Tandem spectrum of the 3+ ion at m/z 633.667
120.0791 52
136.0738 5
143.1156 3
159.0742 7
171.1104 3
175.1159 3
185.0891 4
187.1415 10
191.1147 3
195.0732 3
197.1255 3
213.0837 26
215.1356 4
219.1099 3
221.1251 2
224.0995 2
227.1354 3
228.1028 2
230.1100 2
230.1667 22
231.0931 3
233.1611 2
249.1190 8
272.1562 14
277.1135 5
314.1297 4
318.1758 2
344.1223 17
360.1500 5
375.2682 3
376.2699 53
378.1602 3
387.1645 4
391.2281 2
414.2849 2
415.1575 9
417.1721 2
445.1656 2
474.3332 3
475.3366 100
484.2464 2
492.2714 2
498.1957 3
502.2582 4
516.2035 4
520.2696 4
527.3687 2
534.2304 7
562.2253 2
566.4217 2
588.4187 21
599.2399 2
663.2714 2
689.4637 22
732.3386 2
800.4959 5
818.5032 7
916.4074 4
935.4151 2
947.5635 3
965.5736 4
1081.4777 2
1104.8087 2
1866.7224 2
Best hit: TGLFTPDMAFETIVK[TMT6plex] (99%)
Modifications: a TMT 6/10/11-plex tag on K15
Calculated mass: 1898.0062 Da
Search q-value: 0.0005
Neutral mass: 1897.979 Da
Stretches of unproven order: T1-G2, F4-T5, P6-D7, M8-A9
Interpreted peaks: {"120.0791": "F immonium", "143.1156": "int GL-CO", "159.0742": "b2", "171.1104": "int GL", "185.0891": "int PD-CO", "187.1415": "int TI-CO", "191.1147": "int AF-CO", "197.1255": "int TI-H2O", "213.0837": "int PD", "215.1356": "int TI", "219.1099": "int AF", "221.1251": "int FT-CO", "230.1667": "tag ion", "231.0931": "int ET", "249.1190": "int FT", "272.1562": "b3", "277.1135": "int FE", "314.1297": "int TPD", "318.1758": "int GLF", "344.1223": "int PDM", "360.1500": "int FET-H2O", "376.2699": "y1", "378.1602": "int FET", "415.1575": "int PDMA", "445.1656": "int TPDM", "475.3366": "y2", "492.2714": "a5", "502.2582": "b5-H2O", "520.2696": "b5", "562.2253": "int PDMAF", "588.4187": "y3", "689.4637": "y4", "732.3386": "b7", "800.4959": "y5-H2O", "818.5032": "y5", "916.4074": "b9-H2O", "947.5635": "y6-H2O", "965.5736": "y6", "1081.4777": "b10"}

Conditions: Taxonomy: Mus musculus. Recorded for this sample: run type: fraction series; material: striatum; mixed conditions: vehicle + L-dopa and sitagliptin + L-dopa; fraction: fraction 01. Proteins were cut into peptides with trypsin. The peptide ions were fragmented by HCD; the mass spectrometer was Orbitrap Exploris 240.